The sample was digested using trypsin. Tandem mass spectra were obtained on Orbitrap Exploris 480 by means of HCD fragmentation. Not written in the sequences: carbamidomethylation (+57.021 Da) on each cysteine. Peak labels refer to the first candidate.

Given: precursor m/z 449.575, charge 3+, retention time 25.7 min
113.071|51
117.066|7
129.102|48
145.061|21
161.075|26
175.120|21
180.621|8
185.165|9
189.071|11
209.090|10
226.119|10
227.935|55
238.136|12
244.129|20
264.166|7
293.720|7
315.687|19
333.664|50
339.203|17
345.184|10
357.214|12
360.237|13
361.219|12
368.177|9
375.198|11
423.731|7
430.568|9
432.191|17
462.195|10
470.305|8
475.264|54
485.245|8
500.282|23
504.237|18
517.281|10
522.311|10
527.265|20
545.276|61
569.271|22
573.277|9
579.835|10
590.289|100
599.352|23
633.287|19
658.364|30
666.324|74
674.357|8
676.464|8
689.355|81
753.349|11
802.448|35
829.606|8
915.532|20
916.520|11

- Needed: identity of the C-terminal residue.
  K (lysine).

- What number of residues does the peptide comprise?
  It has 12 residues.

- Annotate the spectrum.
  [(590.289, "y(5)+"), (689.355, "y(6)+"), (545.276, "b(5)+"), (475.264, "y(4)+"), (129.102, "y(1)-H2O+"), (802.448, "y(7)+"), (658.364, "b(6)+"), (161.075, "a(2)+"), (244.129, "DK internal"), (527.265, "b(5)-H2O+"), (915.532, "y(8)+"), (432.191, "b(4)+"), (360.237, "y(3)+"), (238.136, "y(4)++"), (357.214, "DKL internal"), (189.071, "b(2)+"), (579.835, "y(10)++"), (517.281, "a(5)+"), (522.311, "y(9)++"), (345.184, "y(6)++"), (430.568, "y(11)+++"), (180.621, "y(3)++"), (485.245, "b(9)-H2O++")]

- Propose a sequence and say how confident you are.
    GMDKLIVDDRGK	0.99